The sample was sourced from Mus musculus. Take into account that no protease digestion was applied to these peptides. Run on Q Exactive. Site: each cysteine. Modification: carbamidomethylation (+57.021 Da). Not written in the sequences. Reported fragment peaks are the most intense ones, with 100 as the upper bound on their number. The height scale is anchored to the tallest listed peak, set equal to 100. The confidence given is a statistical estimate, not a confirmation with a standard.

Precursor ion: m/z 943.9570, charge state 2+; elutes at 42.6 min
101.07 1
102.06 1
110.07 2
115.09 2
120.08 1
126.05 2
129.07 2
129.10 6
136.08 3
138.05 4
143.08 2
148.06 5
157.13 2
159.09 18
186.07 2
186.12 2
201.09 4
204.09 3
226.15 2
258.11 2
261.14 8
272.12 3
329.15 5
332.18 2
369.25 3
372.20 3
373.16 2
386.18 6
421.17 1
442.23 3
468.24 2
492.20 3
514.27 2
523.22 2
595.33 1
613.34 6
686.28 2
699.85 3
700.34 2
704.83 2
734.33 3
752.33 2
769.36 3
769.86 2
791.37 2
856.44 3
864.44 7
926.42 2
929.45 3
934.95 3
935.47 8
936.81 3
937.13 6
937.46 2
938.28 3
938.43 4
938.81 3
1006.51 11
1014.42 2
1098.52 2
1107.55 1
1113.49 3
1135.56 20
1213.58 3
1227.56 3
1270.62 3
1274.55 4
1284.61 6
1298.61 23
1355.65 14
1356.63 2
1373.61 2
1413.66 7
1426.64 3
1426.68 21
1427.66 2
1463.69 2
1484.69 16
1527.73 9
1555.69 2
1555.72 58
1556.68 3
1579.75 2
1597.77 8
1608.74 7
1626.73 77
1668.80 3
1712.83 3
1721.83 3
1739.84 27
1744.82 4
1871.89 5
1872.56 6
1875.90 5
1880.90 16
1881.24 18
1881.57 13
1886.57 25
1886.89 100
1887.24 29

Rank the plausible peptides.
AAWGKVGGHAAEYGAEALE (99%)

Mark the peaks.
102.06 imm(E); 110.07 imm(H); 115.09 a_2+; 136.08 imm(Y); 143.08 b_2+; 148.06 y_1+; 159.09 imm(W); 258.11 int(GAE); 261.14 y_2+; 272.12 int(AAE); 332.18 y_3+; 372.20 int(WGK); 386.18 b_4+; 421.17 int(AEYG); 468.24 b_10++; 514.27 b_5+; 595.33 b_6-H2O+; 613.34 b_6+; 704.83 b_15-H2O++; 734.33 y_7-H2O+; 752.33 y_7+; 769.36 b_16-H2O++; 769.86 b_16-NH3++; 864.44 b_9+; 934.95 prec-H2O++; 935.47 b_10+; 1006.51 b_11+; 1135.56 b_12+; 1270.62 a_13+; 1274.55 y_13+; 1298.61 b_13+; 1355.65 b_14+; 1373.61 y_14+; 1426.68 b_15+; 1484.69 y_15-NH3+; 1527.73 a_16+; 1555.72 b_16+; 1608.74 b_17-H2O+; 1626.73 b_17+; 1721.83 b_18-H2O+; 1739.84 b_18+; 1744.82 y_17+; 1886.89 prec+

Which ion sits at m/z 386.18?
The peak at m/z 386.18 is assigned to b_4+, which represents the first 4 residues (AAWG), charge 1+.